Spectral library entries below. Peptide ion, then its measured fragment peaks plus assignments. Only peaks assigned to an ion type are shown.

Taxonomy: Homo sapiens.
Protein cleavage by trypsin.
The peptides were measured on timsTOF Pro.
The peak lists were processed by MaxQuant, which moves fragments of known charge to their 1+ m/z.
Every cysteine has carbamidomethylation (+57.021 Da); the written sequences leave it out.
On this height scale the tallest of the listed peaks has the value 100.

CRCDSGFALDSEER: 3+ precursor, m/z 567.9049
331.108 | 5 b5-H2O^2+,
363.167 | 7 internal-SGFA,
442.155 | 5 b7^2+,
468.675 | 4 b8-H2O^2+,
520.236 | 28 y4,
534.223 | 5 b9^2+,
617.242 | 11 y5-H2O,
635.263 | 100 y5,
679.240 | 3 b5,
718.227 | 6 b6-H2O,
736.253 | 32 b6,
748.347 | 73 y6,
801.360 | 5 y7-H2O,
819.380 | 39 y7,
855.320 | 37 a7,
883.318 | 42 b7,
954.355 | 30 b8,
966.440 | 1 y8,
1067.434 | 2 b9,
1110.525 | 1 y10
P(correct): 99%

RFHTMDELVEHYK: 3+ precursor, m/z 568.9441
271.646 | 4 b4^2+,
285.134 | 2 internal-FH,
441.239 | 43 b3,
447.230 | 9 y3,
459.202 | 7 b7^2+,
524.273 | 12 b4-H2O,
542.293 | 5 b4,
562.938 | 8 parent-H2O^3+,
576.284 | 13 y4,
675.347 | 33 y5,
788.351 | 50 b6,
788.429 | 25 y6,
917.402 | 17 b7,
1014.486 | 1 y8-H2O,
1030.479 | 29 b8,
1032.487 | 10 y8,
1101.553 | 6 a9,
1129.552 | 2 b9,
1241.578 | 4 b10-NH3,
1258.585 | 2 b10,
1704.823 | 100 parent
P(correct): 99%

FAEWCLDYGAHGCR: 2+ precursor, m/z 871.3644
348.155 | 27 b3,
392.172 | 9 y3,
524.726 | 5 y9^2+,
529.232 | 37 y4,
534.230 | 20 b4,
600.272 | 6 y5,
657.288 | 58 y6,
689.282 | 18 y11-NH3^2+,
775.292 | 4 b13-H2O^2+,
779.358 | 8 a6,
807.361 | 10 b6,
820.348 | 31 y7,
862.356 | 4 parent-H2O^2+,
922.382 | 5 b7,
935.389 | 35 y8,
1048.464 | 7 y9,
1208.500 | 22 y10,
1394.580 | 20 y11,
1505.609 | 16 y12-H2O,
1594.655 | 10 y13,
1741.731 | 100 parent
P(correct): 99%

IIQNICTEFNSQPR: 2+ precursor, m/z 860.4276
227.171 | 7 b2,
272.172 | 7 y2,
355.234 | 13 b3,
356.190 | 23 internal-IQN,
400.235 | 12 y3,
452.254 | 25 b4-NH3,
469.274 | 42 b4,
487.259 | 14 y4,
565.329 | 30 b5-NH3,
582.359 | 59 b5,
601.301 | 10 y5,
683.304 | 11 y11^2+,
747.342 | 77 y12^2+,
748.375 | 33 y6,
843.436 | 9 b7,
877.423 | 7 y7,
972.494 | 14 b8,
978.468 | 45 y8,
1121.466 | 8 y9-NH3,
1138.497 | 100 y9,
1251.594 | 23 y10,
1365.623 | 9 y11,
1475.670 | 17 y12-H2O
P(correct): 99%